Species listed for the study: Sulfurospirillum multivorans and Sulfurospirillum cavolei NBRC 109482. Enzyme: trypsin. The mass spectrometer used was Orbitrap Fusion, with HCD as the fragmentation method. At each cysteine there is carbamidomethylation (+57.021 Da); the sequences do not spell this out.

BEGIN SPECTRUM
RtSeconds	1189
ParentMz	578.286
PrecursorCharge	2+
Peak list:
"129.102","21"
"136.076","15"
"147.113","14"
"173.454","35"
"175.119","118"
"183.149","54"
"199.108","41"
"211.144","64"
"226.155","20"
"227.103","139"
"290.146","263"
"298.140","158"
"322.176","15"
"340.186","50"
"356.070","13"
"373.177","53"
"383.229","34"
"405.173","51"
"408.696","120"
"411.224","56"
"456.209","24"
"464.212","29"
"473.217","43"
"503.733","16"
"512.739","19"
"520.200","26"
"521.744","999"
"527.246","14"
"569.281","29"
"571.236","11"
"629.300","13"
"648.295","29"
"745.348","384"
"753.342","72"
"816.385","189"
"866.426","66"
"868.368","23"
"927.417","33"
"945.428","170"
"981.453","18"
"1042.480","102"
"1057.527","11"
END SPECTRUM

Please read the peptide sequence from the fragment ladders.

The precursor is at m/z 578.286, its charge is 2+, and its neutral mass is 1154.557 Da.

We read the y series from the C-terminus, starting from water plus a proton (19.018):
y1 175.119: +156.101 = R
y2 290.146: +115.027 = D
y3 405.173: +115.027 = D
y4 520.200: +115.027 = D
y5 648.295: +128.095 = K
y6 745.348: +97.053 = P
y7 816.385: +71.037 = A
y8 945.428: +129.043 = E
y9 1042.480: +97.052 = P
Last y ion to whole peptide (MH+): 113.08 = L/I

b ions in order from the N-terminus, measured from a proton (1.007):
b2 211.144: +210.137 = a gap consistent with L/I + P
b3 340.186: +129.042 = E
b4 411.224: +71.038 = A
b 866.426: +455.202 = a gap, left open
b 981.453: +115.027 = D
From: last b ion; to: whole peptide (MH+ - H2O); difference: 156.10 = R

For the matched peptide, IPEAPKDDDR, the calculated mass is 1154.557 Da. Telling L from I takes more than these masses.

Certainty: 99%
Identified fragments: 175.12 -> y1, 183.15 -> a2, 199.11 -> int(PE-CO), 211.14 -> b2, 226.16 -> int(PK), 227.10 -> int(PE), 290.15 -> y2, 298.14 -> int(PEA), 322.18 -> b3-H2O, 340.19 -> b3, 373.18 -> y6++, 383.23 -> a4, 405.17 -> y3, 408.70 -> y7++, 411.22 -> b4, 456.21 -> int(PKDD), 464.21 -> y8-H2O++, 473.22 -> y8++, 512.74 -> y9-H2O++, 520.20 -> y4, 521.74 -> y9++, 569.28 -> parent-H2O++, 571.24 -> int(PKDDD), 648.30 -> y5, 745.35 -> y6, 816.39 -> y7, 866.43 -> b8, 927.42 -> y8-H2O, 945.43 -> y8, 981.45 -> b9, 1042.48 -> y9